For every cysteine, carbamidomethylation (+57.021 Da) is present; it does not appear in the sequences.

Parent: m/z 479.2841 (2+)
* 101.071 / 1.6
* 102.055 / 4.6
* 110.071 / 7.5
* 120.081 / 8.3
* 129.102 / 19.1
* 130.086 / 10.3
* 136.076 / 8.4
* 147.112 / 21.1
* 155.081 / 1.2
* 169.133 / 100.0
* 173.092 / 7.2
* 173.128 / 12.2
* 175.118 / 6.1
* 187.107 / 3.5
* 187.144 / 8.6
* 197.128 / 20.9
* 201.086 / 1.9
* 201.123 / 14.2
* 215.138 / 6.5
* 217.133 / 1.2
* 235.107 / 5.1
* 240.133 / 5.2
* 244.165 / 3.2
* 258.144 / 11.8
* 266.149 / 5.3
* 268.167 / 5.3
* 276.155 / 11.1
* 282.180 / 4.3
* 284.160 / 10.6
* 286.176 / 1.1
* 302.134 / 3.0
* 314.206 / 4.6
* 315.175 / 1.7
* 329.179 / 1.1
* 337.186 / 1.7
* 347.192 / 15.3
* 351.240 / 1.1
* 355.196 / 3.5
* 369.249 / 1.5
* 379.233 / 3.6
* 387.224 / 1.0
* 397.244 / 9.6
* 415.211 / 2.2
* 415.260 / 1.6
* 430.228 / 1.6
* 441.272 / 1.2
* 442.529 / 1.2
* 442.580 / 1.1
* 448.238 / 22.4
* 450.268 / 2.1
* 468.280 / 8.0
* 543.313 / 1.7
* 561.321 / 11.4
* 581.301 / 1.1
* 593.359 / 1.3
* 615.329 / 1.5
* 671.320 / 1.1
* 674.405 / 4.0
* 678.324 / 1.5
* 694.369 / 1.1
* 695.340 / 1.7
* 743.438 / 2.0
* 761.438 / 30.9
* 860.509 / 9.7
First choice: PVSILTAEK (0.99)
Mods: none; Elemental formula: C43H76N10O14; Calculated monoisotopic mass: 956.5542 Da; Mass error: -0.6 ppm; Cleavages seen: 8 of 8; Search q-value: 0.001; Protein: Beta-galactosidase (HMPREF9195_01651, A0AA87TEP4); Order not shown by the fragments: none
Explained peaks:
Imm-E 102.055
y1-H2O 129.102
y1-NH3 130.086
y1 147.112
internal TA-H2O 155.081
a2 169.133
internal TA 173.092
internal SI-CO 173.128
internal VS 187.107
internal LT-CO 187.144
b2 197.128
internal AE 201.086
internal SI 201.123
internal LT 215.138
y2-H2O 258.144
b3-H2O 266.149
internal LTA-H2O 268.167
y2 276.155
b3 284.160
internal LTA 286.176
internal TAE 302.134
internal SIL 314.206
y3-H2O 329.179
y3 347.192
a4 369.249
b4-H2O 379.233
b4 397.244
y4-H2O 430.228
y4 448.238
y5-H2O 543.313
y5 561.321
b6-H2O 593.359
y6 674.405
y7 761.438
y8 860.509

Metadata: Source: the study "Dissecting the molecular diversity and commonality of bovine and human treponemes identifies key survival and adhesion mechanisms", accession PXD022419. Sample details: material: cell pellet. Enzymatic digestion was performed using trypsin. For these measurements the instrument was Q Exactive.